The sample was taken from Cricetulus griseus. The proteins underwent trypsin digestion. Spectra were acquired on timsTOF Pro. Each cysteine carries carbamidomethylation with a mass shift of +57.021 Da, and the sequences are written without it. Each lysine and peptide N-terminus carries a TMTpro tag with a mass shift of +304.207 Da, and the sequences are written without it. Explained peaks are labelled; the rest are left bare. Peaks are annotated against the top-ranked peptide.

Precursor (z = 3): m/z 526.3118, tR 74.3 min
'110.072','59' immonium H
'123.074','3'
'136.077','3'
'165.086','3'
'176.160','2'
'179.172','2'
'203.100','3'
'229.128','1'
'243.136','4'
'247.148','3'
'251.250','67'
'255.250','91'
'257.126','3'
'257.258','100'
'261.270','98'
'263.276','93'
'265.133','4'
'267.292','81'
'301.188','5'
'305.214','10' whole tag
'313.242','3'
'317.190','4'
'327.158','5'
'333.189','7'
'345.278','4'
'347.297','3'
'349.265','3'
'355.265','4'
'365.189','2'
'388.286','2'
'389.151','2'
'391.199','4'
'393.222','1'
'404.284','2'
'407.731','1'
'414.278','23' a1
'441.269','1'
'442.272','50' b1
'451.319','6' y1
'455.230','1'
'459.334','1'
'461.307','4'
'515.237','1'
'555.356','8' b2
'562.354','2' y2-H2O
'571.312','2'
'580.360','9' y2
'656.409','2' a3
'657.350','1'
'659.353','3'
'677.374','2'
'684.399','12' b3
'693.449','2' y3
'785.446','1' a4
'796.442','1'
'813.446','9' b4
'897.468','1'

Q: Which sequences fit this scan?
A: HIEEAIEK (99%)